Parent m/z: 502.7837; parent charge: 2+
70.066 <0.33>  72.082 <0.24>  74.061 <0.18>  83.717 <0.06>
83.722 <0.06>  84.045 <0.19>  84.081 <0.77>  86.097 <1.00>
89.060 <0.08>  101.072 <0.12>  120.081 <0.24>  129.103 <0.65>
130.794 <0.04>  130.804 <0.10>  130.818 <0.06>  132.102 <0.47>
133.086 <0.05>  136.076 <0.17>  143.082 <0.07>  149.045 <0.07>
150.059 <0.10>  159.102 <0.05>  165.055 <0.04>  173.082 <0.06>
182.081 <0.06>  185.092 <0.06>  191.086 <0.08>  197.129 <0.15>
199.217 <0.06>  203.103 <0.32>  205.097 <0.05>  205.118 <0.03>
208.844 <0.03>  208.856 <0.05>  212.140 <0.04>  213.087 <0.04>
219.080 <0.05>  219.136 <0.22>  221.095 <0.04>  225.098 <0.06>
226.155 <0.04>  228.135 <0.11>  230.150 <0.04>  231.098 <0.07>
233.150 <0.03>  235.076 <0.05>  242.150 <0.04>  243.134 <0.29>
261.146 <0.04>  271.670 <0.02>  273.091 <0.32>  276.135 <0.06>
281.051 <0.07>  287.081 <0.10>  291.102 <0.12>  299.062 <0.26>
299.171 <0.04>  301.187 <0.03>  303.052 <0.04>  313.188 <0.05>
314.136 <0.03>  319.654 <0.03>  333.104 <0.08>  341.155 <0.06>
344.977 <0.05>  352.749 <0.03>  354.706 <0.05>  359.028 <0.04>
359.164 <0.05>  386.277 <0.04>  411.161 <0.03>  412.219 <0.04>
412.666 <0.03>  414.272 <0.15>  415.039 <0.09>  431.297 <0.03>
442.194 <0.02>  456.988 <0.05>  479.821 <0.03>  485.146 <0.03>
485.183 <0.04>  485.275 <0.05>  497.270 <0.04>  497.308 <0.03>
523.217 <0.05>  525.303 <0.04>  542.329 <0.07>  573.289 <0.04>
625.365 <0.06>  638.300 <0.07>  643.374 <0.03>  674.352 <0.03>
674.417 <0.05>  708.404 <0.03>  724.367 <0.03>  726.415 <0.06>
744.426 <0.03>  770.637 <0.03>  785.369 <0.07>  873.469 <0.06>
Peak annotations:
imm T	74.061
imm E-H2O	84.045
imm K-NH3	84.081
imm L/I	86.097
imm Q	101.072
y1	132.102
b2-H2O	212.140
b2	230.150
y2-H2O	243.134
y2	261.146
b5^2+	271.670
b3	301.187
b6-H2O^2+	313.188
a4	386.277
b4	414.272
b5-NH3	525.303
b5	542.329
y5-H2O	573.289
b6-H2O	625.365
b6	643.374
b7-H2O	726.415
b7	744.426
b8	873.469
Peptide call: KTAIQTTEI [99%]
Mass error: -2.1 ppm | Intensity explained: 38% | Cleavages seen: 7 of 8 | Source protein: Utrophin (UTRN, P46939) | Location: 707-715 | Species: Homo sapiens | Measured neutral mass: 1003.553 Da

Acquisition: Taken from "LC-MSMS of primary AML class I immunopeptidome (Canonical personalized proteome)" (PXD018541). The sample was taken from Homo sapiens. Conditions of this sample: material: leukemic blasts; clinical group: acute myeloid leukemia; extract: MHC class I peptides. Measurement was carried out with no protease digestion. Mass spectrometer used: Q Exactive HF.